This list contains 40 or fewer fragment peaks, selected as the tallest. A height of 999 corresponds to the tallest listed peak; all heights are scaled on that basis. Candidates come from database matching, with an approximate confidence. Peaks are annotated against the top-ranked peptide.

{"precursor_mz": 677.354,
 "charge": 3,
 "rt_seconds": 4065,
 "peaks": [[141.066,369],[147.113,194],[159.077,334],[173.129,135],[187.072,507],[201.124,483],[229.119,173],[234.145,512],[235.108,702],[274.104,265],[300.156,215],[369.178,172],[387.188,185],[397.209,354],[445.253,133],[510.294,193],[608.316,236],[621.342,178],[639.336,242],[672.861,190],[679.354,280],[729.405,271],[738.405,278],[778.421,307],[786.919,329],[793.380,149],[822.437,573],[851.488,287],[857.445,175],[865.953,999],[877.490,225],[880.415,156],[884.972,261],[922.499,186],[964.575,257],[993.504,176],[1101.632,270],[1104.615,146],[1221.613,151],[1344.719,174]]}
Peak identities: 147.113 (y1), 234.145 (y2), 397.209 (y3), 510.294 (y4), 639.336 (y5), 738.405 (y6), 851.488 (y7), 964.575 (y8), 1101.632 (y9), 1344.719 (y11), 672.861 (y11^2+), 729.405 (y12^2+), 786.919 (y13^2+), 822.437 (y14^2+), 865.953 (y15^2+), 922.499 (y16^2+), 187.072 (b2), 300.156 (b3), 387.188 (b4), 857.445 (y15-NH3^2+), 369.178 (b4-H2O), 159.077 (a2), 173.129 (int. LS-CO), 201.124 (int. LS), 229.119 (int. DL), 274.104 (int. SAD)
Matches:
  ADLSADINEHLIVELYSK, probability 99%
Cleavages seen: 15 of 17 | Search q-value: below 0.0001 | Source protein: Small ribosomal subunit protein uS4 (rpsD, Q7MYH4) | Residues: 189-206 | Order not shown by the fragments: A1-D2, N8-E9

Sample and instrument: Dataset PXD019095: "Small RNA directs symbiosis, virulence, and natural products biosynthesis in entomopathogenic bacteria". The sample originates from Photorhabdus laumondii. Cell pellets lysed in deoxycholate buffer, reduced with TCEP, alkylated with chloroacetamide, trypsin digested, desalted on C18 spin columns; nanoLC C18 30 min gradient on Q Exactive Plus, label-free quantification. The proteins were cleaved with trypsin.